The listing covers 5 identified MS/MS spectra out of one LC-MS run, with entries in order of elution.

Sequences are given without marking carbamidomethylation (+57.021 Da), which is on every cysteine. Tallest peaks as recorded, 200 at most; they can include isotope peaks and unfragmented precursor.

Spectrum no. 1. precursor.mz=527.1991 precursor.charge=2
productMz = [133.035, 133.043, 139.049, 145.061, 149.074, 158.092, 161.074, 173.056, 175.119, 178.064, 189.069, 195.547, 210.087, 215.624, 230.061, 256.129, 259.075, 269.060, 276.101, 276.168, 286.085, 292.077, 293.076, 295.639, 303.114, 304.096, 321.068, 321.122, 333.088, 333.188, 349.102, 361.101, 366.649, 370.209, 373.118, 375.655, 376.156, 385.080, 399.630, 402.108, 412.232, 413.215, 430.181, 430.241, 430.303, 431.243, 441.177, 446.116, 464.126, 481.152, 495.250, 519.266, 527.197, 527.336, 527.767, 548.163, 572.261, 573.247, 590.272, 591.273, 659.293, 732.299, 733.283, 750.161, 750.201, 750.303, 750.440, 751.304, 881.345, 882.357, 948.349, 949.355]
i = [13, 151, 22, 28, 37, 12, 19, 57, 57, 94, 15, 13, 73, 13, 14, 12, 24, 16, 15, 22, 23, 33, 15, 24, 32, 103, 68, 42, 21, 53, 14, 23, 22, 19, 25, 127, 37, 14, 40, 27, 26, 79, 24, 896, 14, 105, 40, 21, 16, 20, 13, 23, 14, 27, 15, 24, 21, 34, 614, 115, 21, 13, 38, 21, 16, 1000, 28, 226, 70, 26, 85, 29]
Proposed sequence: DGMCCPGTR - 99%
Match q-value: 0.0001 | Protein match: Dickkopf-related protein 2 (Dkk2, Q9QYZ8) | Protein positions: 113-121 | Measured neutral mass: 1052.384 Da | Order taken from the database: D1-G2
Peak labels: 133.04 Imm-C(cam), 145.06 a2, 158.09 y1-NH3, 161.07 internal GM-CO, 173.06 b2, 175.12 y1, 189.07 internal GM, 215.62 y4²⁺, 256.13 internal PGT, 276.10 a3, 276.17 y2, 286.09 b3-H2O, 292.08 internal MC, 293.08 internal CC-CO, 295.64 y5²⁺, 304.10 b3, 321.07 internal CC, 333.19 y3, 349.10 internal GMC, 366.65 y6-H2O²⁺, 375.66 y6²⁺, 376.16 y6²⁺ 13C, 412.23 y4-H2O, 413.22 y4-NH3, 430.24 y4, 431.24 y4 13C, 441.18 y7²⁺, 446.12 b4-H2O, 464.13 b4, 527.20 parent²⁺, 572.26 y5-H2O, 573.25 y5-NH3, 590.27 y5, 591.27 y5 13C, 732.30 y6-H2O, 750.30 y6, 751.30 y6 13C, 881.35 y7

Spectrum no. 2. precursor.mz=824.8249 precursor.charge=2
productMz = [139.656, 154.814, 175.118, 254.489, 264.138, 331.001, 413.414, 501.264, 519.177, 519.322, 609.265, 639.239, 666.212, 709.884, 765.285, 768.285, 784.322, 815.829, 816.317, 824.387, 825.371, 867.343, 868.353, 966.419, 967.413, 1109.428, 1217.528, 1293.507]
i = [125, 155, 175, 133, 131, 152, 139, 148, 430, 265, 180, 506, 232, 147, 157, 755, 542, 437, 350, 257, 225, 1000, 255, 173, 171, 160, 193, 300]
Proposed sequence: QYEDM[Oxidation]VVESCGCR - 90%
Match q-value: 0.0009 | Measured neutral mass: 1647.635 Da | Order taken from the database: Q1-M5, S9-C12
Peak labels: 175.12 y1, 264.14 a2, 519.18 b4-NH3, 639.24 y5, 666.21 b5-NH3, 765.29 b6-NH3, 768.29 y6, 815.83 parent-H2O²⁺, 816.32 parent-NH3²⁺, 867.34 y7, 868.35 y7 13C, 966.42 y8

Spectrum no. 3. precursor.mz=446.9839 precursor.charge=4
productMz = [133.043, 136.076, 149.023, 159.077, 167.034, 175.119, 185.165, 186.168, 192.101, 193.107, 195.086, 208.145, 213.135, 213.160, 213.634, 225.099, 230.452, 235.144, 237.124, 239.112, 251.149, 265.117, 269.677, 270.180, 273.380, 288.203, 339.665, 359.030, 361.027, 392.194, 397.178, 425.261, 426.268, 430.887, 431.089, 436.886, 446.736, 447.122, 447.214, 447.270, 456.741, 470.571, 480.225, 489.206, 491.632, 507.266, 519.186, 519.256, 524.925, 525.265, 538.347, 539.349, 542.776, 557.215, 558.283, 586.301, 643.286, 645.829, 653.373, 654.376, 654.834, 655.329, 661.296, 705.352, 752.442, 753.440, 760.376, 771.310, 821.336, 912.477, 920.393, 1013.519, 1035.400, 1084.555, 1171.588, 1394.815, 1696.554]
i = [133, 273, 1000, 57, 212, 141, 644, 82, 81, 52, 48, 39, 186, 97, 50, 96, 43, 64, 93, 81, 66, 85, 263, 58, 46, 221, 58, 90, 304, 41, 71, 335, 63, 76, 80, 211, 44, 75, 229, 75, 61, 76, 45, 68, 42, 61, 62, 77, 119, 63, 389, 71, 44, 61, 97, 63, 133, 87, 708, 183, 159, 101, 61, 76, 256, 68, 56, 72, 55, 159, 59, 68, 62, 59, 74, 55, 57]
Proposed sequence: LVYTHSATCVDLHLR - 99%
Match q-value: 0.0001 | Protein match: Carboxypeptidase Z (Cpz, Q8R4V4) | Protein positions: 40-54 | Measured neutral mass: 1783.906 Da | Order taken from the database: L1-V2
Peak labels: 133.04 Imm-C(cam), 136.08 Imm-Y, 159.08 internal SA, 175.12 y1, 185.17 a2, 186.17 a2 13C, 213.14 y3²⁺, 213.16 b2, 213.63 y3²⁺ 13C, 225.10 internal HS, 237.12 internal YT-CO, 239.11 internal TH, 251.15 internal LH, 265.12 internal YT, 269.68 y4²⁺, 270.18 y4²⁺ 13C, 288.20 y2, 425.26 y3, 426.27 y3 13C, 436.89 y11³⁺, 456.74 y7²⁺, 470.57 y12³⁺, 489.21 internal YTHS, 507.27 y8²⁺, 524.93 y13³⁺, 538.35 y4, 539.35 y4 13C, 542.78 y9²⁺, 586.30 y10²⁺, 645.83 y11-H2O²⁺, 653.37 y5, 654.38 y5 13C, 654.83 y11²⁺, 705.35 y12²⁺, 752.44 y6, 753.44 y6 13C, 912.48 y7, 1013.52 y8, 1084.56 y9, 1171.59 y10

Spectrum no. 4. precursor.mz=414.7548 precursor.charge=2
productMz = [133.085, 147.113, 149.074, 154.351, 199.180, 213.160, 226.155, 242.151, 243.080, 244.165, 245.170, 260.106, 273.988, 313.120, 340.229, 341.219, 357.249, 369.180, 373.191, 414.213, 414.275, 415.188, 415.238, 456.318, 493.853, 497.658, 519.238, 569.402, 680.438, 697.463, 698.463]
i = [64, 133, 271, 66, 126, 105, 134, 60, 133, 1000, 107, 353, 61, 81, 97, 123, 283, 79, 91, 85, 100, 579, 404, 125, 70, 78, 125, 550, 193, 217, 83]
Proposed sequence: MQLVLPK - 99%
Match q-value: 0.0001 | Protein match: Glia-derived nexin (Serpine2, Q07235) | Protein positions: 289-295 | Measured neutral mass: 827.495 Da | Order taken from the database: none
Peak labels: 147.11 y1, 213.16 internal LV, 226.16 y2-H2O, 242.15 internal QL, 243.08 b2-NH3, 244.17 y2, 245.17 y2 13C, 260.11 b2, 341.22 internal QLV, 357.25 y3, 373.19 b3, 456.32 y4, 569.40 y5, 680.44 y6-NH3, 697.46 y6, 698.46 y6 13C

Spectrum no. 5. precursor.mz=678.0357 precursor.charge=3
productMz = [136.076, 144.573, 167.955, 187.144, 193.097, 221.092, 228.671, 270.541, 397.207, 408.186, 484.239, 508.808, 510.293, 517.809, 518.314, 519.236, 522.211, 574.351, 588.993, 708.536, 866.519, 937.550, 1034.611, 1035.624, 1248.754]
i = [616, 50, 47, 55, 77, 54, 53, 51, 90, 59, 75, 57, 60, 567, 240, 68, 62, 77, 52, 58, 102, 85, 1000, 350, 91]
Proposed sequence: YGYSDVVTIPAGATHILVR - 90%
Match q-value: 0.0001 | Measured neutral mass: 2031.085 Da | Order taken from the database: Y1-G2, Y3-V7, G12-R19
Peak labels: 136.08 Imm-Y, 193.10 a2, 221.09 b2, 508.81 y10-H2O²⁺, 517.81 y10²⁺, 518.31 y10²⁺ 13C, 574.35 y11²⁺, 866.52 y8, 937.55 y9, 1034.61 y10, 1248.75 y12

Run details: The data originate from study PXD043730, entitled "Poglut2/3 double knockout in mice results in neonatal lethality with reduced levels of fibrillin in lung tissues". The sample comes from Mus musculus. The peptides result from digestion with trypsin. Mass spectrometer: Q Exactive. Fragmentation method: HCD.